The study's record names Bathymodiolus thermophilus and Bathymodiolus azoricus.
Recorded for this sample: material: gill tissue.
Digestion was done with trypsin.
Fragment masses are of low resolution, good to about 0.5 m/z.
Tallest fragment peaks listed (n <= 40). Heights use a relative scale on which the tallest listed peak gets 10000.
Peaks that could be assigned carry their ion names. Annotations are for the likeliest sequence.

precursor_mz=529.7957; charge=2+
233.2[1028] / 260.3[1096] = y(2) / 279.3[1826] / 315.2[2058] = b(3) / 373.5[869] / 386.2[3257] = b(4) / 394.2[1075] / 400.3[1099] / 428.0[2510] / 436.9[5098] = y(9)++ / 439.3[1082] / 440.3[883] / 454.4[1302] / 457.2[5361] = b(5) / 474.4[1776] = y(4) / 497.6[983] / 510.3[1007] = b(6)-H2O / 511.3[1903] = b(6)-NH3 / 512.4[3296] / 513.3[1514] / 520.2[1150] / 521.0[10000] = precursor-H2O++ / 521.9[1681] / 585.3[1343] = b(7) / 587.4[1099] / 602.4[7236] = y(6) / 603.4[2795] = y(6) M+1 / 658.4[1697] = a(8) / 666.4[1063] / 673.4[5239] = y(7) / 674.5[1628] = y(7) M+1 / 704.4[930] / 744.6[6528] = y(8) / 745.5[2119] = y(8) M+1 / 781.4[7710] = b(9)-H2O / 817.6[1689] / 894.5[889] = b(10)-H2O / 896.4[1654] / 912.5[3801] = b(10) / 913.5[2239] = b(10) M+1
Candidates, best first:
* DAQAAAGTLIK	99%
Mods: none; Error: +0.1 ppm; Share of listed intensity explained: 74%; Backbone bonds with an ion: 7 of 10; Neutral mass: 1057.577 Da